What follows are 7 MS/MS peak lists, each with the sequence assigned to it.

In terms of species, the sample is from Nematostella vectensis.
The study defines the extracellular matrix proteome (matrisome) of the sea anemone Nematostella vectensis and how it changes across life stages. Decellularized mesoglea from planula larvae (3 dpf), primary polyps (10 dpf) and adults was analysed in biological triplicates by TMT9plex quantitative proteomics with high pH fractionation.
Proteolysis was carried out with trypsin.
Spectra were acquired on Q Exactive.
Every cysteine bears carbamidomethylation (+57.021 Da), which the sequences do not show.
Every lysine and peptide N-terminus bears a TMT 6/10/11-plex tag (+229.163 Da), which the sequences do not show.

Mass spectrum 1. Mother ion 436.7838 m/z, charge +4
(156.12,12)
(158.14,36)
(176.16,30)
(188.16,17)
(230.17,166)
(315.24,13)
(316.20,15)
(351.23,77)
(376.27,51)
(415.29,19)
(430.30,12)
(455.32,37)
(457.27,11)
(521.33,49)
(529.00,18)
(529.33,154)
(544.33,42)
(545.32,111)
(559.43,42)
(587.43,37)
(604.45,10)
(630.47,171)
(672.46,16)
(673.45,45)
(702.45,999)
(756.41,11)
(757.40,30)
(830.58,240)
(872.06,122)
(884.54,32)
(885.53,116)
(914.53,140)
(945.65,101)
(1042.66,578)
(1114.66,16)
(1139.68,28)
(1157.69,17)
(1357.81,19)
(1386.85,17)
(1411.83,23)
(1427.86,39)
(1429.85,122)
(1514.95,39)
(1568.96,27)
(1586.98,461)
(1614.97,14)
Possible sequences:
1. KDPDKPK - 0.95
PTMs: only the fixed ones; Precursor error: -0.3 ppm; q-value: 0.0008; Source protein: HMG box domain-containing protein (NEMVEDRAFT_v1g185184, A7S3C7); Residues: 140-146
Identified fragments: 376.27 y1; 830.58 y3; 1042.66 y5; 1157.69 y6; 587.43 b1; 702.45 b2; 914.53 b4; 455.32 y2-H2O; 1139.68 y6-H2O; 559.43 a1; 230.17 intact tag

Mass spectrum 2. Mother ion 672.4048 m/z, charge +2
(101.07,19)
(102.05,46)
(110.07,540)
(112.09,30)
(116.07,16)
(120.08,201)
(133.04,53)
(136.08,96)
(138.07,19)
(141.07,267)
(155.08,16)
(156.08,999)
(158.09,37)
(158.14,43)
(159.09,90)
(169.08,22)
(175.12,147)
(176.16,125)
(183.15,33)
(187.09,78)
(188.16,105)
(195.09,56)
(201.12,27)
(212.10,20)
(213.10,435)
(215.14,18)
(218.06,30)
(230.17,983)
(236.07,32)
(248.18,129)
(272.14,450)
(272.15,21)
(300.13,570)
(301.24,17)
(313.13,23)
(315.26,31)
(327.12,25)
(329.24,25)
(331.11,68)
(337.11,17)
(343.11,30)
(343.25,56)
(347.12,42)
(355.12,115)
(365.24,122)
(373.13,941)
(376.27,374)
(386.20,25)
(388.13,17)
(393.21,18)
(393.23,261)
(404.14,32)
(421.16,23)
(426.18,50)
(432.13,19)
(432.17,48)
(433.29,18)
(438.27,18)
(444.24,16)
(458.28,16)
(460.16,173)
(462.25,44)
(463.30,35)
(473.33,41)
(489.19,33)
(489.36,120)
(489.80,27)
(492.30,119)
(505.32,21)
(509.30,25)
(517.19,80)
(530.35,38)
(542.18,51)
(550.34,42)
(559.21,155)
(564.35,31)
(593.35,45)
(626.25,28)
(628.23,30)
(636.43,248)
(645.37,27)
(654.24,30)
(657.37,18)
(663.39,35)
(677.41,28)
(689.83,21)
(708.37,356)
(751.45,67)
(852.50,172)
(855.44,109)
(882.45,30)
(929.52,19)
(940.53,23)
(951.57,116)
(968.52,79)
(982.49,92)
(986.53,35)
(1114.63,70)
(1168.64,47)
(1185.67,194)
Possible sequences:
1. YVTDFLK - 0.99
PTMs: only the fixed ones; Precursor error: +3.6 ppm; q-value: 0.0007; Source protein: Peptidase M12B domain-containing protein (NEMVEDRAFT_v1g126434, A7SPX7); Residues: 198-204
Identified fragments: 376.27 y1; 489.36 y2; 636.43 y3; 751.45 y4; 852.50 y5; 951.57 y6; 393.23 b1; 492.30 b2; 593.35 b3; 708.37 b4; 855.44 b5; 968.52 b6; 365.24 a1; 940.53 a6; 663.39 p-H2O 2+; 120.08 F immonium; 136.08 Y immonium; 230.17 intact tag

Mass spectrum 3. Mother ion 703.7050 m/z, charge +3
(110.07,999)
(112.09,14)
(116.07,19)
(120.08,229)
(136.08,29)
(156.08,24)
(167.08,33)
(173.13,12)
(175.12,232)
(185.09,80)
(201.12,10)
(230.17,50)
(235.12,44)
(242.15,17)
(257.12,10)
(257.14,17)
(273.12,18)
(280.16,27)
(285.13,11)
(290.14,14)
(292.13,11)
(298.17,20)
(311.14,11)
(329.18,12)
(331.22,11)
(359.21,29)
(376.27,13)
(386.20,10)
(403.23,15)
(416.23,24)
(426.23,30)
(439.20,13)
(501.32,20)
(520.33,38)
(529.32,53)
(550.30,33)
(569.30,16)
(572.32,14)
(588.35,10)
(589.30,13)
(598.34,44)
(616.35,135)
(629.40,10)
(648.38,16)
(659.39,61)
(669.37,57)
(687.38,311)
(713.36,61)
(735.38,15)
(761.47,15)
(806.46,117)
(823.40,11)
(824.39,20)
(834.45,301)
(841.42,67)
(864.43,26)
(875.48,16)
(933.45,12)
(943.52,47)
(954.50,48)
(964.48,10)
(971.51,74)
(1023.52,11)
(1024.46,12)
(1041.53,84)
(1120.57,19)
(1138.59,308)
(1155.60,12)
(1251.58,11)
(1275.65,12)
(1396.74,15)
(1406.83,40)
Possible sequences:
1. EGLSAFHPSIQYFLDR - 0.99
PTMs: only the fixed ones; Precursor error: +1.8 ppm; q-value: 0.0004; Source protein: Protein-serine/threonine kinase (NEMVEDRAFT_v1g232588, A7S223); Residues: 132-147
Identified fragments: 175.12 y1; 290.14 y2; 403.23 y3; 550.30 y4; 713.36 y5; 841.42 y6; 954.50 y7; 1041.53 y8; 1138.59 y9; 1275.65 y10; 359.21 b1; 416.23 b2; 529.32 b3; 616.35 b4; 687.38 b5; 834.45 b6; 971.51 b7; 1155.60 b9; 1396.74 b11; 273.12 y2-NH3; 386.20 y3-NH3; 823.40 y6-H2O; 824.39 y6-NH3; 1023.52 y8-H2O; 1120.57 y9-H2O; 598.34 b4-H2O; 669.37 b5-H2O; 569.30 b9-H2O 2+; 331.22 a1; 501.32 a3; 588.35 a4; 659.39 a5; 806.46 a6; 943.52 a7; 167.08 internal PS-H2O; 173.13 internal LS-CO; 185.09 internal PS; 201.12 internal LS; 235.12 internal HP; 242.15 internal IQ; 257.14 internal FH-CO; 280.16 internal PSI-H2O; 285.13 internal FH; 292.13 internal QY; 298.17 internal PSI; 311.14 internal YF; 329.18 internal SIQ; 426.23 internal PSIQ; 439.20 internal QYF; 589.30 internal PSIQY; 110.07 H immonium; 112.09 R-NH3 immonium; 120.08 F immonium; 136.08 Y immonium; 230.17 intact tag

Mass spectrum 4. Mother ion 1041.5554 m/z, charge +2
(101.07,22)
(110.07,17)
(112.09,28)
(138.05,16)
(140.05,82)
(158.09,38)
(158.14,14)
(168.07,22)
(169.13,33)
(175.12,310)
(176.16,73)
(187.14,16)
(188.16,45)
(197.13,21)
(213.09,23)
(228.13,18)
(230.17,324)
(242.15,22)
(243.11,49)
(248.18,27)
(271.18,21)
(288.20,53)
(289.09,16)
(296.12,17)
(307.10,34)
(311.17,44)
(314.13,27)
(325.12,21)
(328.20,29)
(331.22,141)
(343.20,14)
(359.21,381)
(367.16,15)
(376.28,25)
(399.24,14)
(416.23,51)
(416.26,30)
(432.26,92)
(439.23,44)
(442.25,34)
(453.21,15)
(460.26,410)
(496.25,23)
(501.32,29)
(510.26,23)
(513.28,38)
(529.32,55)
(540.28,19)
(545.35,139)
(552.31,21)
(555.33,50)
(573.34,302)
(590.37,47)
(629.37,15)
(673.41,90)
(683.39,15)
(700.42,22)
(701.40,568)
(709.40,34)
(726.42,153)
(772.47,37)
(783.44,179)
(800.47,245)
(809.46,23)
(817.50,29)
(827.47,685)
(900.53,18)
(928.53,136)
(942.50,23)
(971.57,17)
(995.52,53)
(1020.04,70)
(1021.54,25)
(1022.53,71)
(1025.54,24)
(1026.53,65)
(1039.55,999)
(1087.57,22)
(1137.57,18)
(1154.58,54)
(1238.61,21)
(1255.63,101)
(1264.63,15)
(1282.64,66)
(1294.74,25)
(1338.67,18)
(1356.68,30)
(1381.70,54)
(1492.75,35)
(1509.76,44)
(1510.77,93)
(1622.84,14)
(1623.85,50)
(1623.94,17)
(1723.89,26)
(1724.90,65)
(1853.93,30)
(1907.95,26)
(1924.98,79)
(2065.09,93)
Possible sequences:
1. ETIQVQDPDTPVNQLR - 0.99
PTMs: only the fixed ones; Precursor error: +0.3 ppm; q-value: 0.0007; Source protein: Cadherin domain-containing protein (NEMVEDRAFT_v1g207897, A7S788); Residues: 771-786
Identified fragments: 175.12 y1; 288.20 y2; 416.26 y3; 629.37 y5; 726.42 y6; 827.47 y7; 942.50 y8; 1039.55 y9; 1154.58 y10; 1282.64 y11; 1381.70 y12; 1509.76 y13; 1622.84 y14; 1723.89 y15; 359.21 b1; 460.26 b2; 573.34 b3; 701.40 b4; 800.47 b5; 928.53 b6; 1255.63 b9; 1356.68 b10; 158.09 y1-NH3; 271.18 y2-NH3; 399.24 y3-NH3; 513.28 y4-NH3; 709.40 y6-NH3; 809.46 y7-H2O; 1021.54 y9-H2O; 1022.53 y9-NH3; 1264.63 y11-H2O; 1492.75 y13-NH3; 442.25 b2-H2O; 555.33 b3-H2O; 683.39 b4-H2O; 783.44 b5-NH3; 1025.54 b7-H2O; 1026.53 b7-NH3; 1238.61 b9-NH3; 1338.67 b10-H2O; 331.22 a1; 432.26 a2; 545.35 a3; 673.41 a4; 772.47 a5; 900.53 a6; 169.13 internal PV-CO; 197.13 internal PV; 213.09 internal DP; 228.13 internal QV; 242.15 internal IQ; 243.11 internal NQ; 296.12 internal PDT-H2O; 311.17 internal PVN; 314.13 internal PDT; 343.20 internal TIQ; 439.23 internal PVNQ; 510.26 internal PDTPV; 552.31 internal PVNQL; 101.07 Q immonium; 112.09 R-NH3 immonium; 230.17 intact tag

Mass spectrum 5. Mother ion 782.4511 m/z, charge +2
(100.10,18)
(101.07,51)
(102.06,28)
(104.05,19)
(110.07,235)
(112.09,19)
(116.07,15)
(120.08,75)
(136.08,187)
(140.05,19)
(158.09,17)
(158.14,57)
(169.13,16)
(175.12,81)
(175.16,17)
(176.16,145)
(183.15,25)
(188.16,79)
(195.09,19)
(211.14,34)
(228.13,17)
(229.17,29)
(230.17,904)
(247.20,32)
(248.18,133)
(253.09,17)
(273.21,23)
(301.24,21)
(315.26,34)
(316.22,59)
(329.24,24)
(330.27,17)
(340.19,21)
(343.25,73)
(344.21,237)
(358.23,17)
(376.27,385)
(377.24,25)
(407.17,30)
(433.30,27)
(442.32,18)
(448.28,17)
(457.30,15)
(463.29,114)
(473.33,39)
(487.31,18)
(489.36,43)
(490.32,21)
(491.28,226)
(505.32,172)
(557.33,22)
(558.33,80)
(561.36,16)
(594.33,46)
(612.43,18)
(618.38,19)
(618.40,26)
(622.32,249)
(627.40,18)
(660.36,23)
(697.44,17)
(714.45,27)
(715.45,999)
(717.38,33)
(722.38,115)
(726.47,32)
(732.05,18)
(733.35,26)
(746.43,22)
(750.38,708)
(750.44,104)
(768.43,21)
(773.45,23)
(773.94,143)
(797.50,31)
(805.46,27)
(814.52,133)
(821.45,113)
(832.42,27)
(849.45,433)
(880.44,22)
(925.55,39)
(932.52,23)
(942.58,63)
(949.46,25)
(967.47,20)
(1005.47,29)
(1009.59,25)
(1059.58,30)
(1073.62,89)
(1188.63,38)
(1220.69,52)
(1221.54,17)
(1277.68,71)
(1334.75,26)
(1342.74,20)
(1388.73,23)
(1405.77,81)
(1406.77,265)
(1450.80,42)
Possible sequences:
1. NFMQVPLEK - 0.99
PTMs: only the fixed ones; Precursor error: -1.3 ppm; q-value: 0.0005; Source protein: LicD/FKTN/FKRP nucleotidyltransferase domain-containing protein (NEMVEDRAFT_v1g240926, A7RV89); Residues: 352-360
Identified fragments: 376.27 y1; 505.32 y2; 618.40 y3; 715.45 y4; 358.23 y4 2+; 814.52 y5; 942.58 y6; 1073.62 y7; 1220.69 y8; 344.21 b1; 491.28 b2; 622.32 b3; 750.38 b4; 849.45 b5; 1059.58 b7; 1188.63 b8; 487.31 y2-H2O; 697.44 y4-H2O; 797.50 y5-NH3; 925.55 y6-NH3; 733.35 b4-NH3; 832.42 b5-NH3; 316.22 a1; 463.29 a2; 594.33 a3; 722.38 a4; 821.45 a5; 773.45 p-H2O 2+; 773.94 p-NH3 2+; 183.15 internal PL-CO; 211.14 internal PL; 228.13 internal QV; 340.19 internal PLE; 407.17 internal FMQ; 101.07 Q immonium; 102.06 E immonium; 104.05 M immonium; 120.08 F immonium; 230.17 intact tag

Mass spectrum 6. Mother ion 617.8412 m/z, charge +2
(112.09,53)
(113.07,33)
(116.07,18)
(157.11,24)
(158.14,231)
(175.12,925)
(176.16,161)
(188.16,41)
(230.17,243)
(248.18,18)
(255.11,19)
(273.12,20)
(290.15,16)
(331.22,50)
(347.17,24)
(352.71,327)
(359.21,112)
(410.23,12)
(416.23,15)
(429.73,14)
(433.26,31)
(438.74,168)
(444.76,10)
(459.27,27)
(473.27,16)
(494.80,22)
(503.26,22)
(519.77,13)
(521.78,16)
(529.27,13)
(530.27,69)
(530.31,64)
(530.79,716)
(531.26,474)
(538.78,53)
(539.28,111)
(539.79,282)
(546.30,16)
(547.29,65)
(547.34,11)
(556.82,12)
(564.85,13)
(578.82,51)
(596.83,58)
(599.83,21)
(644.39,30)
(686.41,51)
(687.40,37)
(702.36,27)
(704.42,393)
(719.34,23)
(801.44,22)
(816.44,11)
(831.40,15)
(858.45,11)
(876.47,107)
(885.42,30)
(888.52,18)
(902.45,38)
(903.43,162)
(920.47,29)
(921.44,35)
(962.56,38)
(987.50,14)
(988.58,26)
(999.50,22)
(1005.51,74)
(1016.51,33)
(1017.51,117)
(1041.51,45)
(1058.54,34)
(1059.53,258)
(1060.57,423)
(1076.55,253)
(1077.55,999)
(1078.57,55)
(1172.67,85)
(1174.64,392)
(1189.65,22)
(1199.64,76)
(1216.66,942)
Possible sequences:
1. EGDKGDR - 0.99
PTMs: only the fixed ones; Precursor error: -3.3 ppm; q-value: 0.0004; Source protein: Alpha actinin (NEMVEDRAFT_v1g206855, A7S4X0); Residues: 788-794
Identified fragments: 175.12 y1; 290.15 y2; 347.17 y3; 704.42 y4; 352.71 y4 2+; 410.23 y5 2+; 876.47 y6; 438.74 y6 2+; 359.21 b1; 416.23 b2; 531.26 b3; 888.52 b4; 444.76 b4 2+; 473.27 b5 2+; 1060.57 b6; 530.79 b6 2+; 157.11 y1-H2O; 273.12 y2-NH3; 686.41 y4-H2O; 687.40 y4-NH3; 801.44 y5-H2O; 858.45 y6-H2O; 429.73 y6-H2O 2+; 521.78 b6-H2O 2+; 331.22 a1; 530.31 internal GDK; 112.09 R-NH3 immonium; 230.17 intact tag

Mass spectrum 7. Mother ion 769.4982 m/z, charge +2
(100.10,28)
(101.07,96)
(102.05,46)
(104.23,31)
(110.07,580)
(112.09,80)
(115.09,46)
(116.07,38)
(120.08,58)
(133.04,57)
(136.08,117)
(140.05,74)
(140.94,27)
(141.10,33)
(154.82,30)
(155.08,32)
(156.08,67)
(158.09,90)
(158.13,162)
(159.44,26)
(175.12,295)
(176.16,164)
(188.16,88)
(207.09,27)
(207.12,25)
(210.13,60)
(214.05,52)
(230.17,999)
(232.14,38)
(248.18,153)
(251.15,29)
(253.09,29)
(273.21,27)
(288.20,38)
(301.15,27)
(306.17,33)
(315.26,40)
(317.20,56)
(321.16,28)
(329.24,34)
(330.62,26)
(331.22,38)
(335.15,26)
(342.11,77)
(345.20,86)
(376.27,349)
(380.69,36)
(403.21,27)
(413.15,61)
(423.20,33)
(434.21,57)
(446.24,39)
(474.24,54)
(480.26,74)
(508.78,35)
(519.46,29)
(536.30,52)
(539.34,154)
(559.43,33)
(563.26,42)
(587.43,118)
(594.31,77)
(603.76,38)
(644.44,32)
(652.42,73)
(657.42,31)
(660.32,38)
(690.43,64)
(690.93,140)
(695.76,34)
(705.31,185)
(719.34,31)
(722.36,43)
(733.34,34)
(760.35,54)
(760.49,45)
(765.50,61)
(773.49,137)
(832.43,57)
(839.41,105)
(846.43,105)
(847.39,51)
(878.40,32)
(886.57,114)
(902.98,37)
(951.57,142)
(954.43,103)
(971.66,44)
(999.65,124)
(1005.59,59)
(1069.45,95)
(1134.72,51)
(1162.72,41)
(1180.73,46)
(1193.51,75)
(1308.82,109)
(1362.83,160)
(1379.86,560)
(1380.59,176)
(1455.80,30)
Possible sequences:
1. KGELLYK - 0.99
PTMs: only the fixed ones; Precursor error: -1.9 ppm; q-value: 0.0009; Source protein: Tropomyosin 3 (Q0ZDL9); Residues: 168-174
Identified fragments: 376.27 y1; 539.34 y2; 652.42 y3; 765.50 y4; 951.57 y6; 587.43 b1; 644.44 b2; 773.49 b3; 886.57 b4; 999.65 b5; 1162.72 b6; 559.43 a1; 971.66 a5; 1134.72 a6; 760.49 p-H2O 2+; 102.05 E immonium; 136.08 Y immonium; 230.17 intact tag